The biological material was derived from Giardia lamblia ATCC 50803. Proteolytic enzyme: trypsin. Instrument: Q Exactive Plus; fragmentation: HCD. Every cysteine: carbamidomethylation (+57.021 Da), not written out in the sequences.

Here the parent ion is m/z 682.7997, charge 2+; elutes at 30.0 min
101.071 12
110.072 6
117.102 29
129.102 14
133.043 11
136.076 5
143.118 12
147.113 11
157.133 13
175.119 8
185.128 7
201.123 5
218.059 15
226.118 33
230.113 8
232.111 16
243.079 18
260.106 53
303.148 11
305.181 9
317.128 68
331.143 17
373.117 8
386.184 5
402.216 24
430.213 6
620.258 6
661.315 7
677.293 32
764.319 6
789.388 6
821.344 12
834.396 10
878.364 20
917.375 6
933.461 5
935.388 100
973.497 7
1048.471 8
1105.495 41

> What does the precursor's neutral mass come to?
Neutral mass = 2 × (m/z − 1.00728) = 1363.585 Da.

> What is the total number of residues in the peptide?
14 residues.

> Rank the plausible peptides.
VCGIGGGSPCDSAK - confident, 99%

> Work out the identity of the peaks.
y10 at 935.39; b3 at 317.13; b2 at 260.11; y12 at 1105.50; y6 at 677.29; a4 at 402.22; y9 at 878.36; internal CGI at 331.14; a2 at 232.11; internal CG at 218.06; y1-H2O at 129.10; y8 at 821.34; y1 at 147.11; imm C(cam) at 133.04; y3 at 305.18; y11 at 1048.47; internal PCD at 373.12; b4 at 430.21; y7 at 764.32; y10-H2O at 917.38; y2-NH3 at 201.12

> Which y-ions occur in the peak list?
y1, y3, y6, y7, y8, y9, y10, y11 and y12.